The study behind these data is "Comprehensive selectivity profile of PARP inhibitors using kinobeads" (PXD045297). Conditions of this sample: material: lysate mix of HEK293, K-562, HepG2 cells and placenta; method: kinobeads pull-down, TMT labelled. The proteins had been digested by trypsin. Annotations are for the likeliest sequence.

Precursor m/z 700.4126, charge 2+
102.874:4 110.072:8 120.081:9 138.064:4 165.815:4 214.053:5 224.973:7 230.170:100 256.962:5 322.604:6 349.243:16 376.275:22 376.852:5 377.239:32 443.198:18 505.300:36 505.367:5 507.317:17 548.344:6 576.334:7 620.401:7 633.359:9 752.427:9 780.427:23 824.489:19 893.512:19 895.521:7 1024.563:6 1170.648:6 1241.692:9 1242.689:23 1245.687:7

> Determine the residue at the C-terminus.
Lysine (K)

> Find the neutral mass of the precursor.
In daltons, 1398.811, from (m/z − 1.00728) × 2.

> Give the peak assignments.
376.275,y(1)+ +K(+229.16)
507.317,y(2)+ +M
620.401,y(3)+ +L
824.489,y(5)+ +GF
895.521,y(6)+ +A
377.239,b(1)+ +(+229.16)-F
505.300,b(2)+ +Q
576.334,b(3)+ +A
633.359,b(4)+ +G
780.427,b(5)+ +F
893.512,b(6)+ +L
1024.563,b(7)+ +M
349.243,a(1)+
548.344,a(3)+
752.427,a(5)+
120.081,imm. F
230.170,tag ion

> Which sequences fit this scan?
(+229.16)-FQAGFLMK(+229.16)
Estimated confidence: very high

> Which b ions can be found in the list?
b1, b2, b3, b4, b5, b6 and b7.